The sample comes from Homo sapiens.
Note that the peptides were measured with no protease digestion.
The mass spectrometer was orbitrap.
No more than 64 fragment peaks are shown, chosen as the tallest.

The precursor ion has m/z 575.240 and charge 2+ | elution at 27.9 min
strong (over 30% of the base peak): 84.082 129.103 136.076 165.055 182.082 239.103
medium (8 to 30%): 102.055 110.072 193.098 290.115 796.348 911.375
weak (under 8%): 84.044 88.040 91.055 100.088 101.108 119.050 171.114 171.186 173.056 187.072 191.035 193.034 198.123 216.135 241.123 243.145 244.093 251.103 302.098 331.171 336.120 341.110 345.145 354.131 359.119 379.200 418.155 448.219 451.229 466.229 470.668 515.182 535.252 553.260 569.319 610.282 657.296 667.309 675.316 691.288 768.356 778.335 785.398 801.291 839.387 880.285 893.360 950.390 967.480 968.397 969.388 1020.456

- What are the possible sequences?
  {"KSYSSGGEDGY": 0.99}

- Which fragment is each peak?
  182.08 y1
239.10 y2
354.13 y3
216.14 b2
379.20 b3
466.23 b4
553.26 b5
610.28 b6
667.31 b7
796.35 b8
911.38 b9
968.40 b10
336.12 y3-H2O
198.12 b2-H2O
448.22 b4-H2O
535.25 b5-H2O
778.34 b8-H2O
893.36 b9-H2O
950.39 b10-H2O
101.11 a1
768.36 a8
173.06 int DG
187.07 int GE
244.09 int GGE
251.10 int SY
302.10 int GED
359.12 int GGED
84.04 immonium E-H2O
84.08 immonium K-NH3
88.04 immonium D
102.06 immonium E
136.08 immonium Y

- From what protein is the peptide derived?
  Eukaryotic translation initiation factor 3 subunit I (EIF3I, Q13347), residues 298 to 308.